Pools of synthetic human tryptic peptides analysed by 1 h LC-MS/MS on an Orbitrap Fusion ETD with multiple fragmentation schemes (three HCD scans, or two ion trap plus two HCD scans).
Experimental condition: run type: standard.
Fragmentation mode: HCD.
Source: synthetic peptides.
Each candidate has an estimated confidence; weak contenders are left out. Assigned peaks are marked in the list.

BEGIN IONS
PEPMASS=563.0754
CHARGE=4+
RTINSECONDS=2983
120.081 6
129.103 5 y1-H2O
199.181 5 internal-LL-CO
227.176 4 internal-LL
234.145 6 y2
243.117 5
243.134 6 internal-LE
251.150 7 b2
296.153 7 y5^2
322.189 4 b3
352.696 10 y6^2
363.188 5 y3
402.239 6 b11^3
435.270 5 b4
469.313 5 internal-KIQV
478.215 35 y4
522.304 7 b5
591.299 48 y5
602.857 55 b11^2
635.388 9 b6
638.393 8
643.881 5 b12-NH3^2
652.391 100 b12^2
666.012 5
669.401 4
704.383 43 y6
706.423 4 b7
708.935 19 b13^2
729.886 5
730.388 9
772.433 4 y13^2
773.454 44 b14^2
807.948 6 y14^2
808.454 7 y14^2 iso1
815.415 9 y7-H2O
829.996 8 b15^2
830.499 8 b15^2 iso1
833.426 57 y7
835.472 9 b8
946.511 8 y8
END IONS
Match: LHALSLAEKIQVLELLDESK - 99%
Modifications: none
Mass error: +2.1 ppm
Precursor neutral mass: 2248.272 Da
Order not shown by the fragments: L1-H2, K9-Q11, S19-K20